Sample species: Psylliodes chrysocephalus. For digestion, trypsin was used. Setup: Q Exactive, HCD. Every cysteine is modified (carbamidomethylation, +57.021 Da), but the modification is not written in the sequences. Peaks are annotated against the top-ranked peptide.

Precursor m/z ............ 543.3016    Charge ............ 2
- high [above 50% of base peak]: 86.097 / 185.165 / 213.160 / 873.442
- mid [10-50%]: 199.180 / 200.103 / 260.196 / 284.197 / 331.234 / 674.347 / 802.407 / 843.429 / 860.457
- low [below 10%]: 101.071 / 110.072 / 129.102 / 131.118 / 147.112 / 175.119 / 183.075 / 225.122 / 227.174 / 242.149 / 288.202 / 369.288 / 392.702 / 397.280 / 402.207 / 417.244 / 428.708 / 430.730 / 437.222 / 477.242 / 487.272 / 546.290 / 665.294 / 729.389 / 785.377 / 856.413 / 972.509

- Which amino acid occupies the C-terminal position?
  R (arginine).

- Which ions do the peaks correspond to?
  175.119 y1 +R
288.202 y2 +L
417.244 y3 +E
546.290 y4 +E
674.347 y5 +Q
802.407 y6 +Q
873.442 y7 +A
437.222 y7++
972.509 y8 +V
213.160 b2 +IV
284.197 b3 +A
785.377 y6-NH3
392.702 y6-H2O++
856.413 y7-NH3
428.708 y7-NH3++
185.165 a2
200.103 int(AQ)
86.097 imm. L/I
101.071 imm. Q

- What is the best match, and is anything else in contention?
  IVAQQEELR - 0.99

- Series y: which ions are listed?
  y1, y2, y3, y4, y5, y6, y7 and y8.

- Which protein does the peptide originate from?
  Uncharacterized protein (PSYICH_LOCUS4319, A0A9P0GB91), residues 731 to 739.

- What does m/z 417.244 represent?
  The ion y3 gives the peak at m/z 417.244; it corresponds to the last 3 residues (ELR), charge 1+.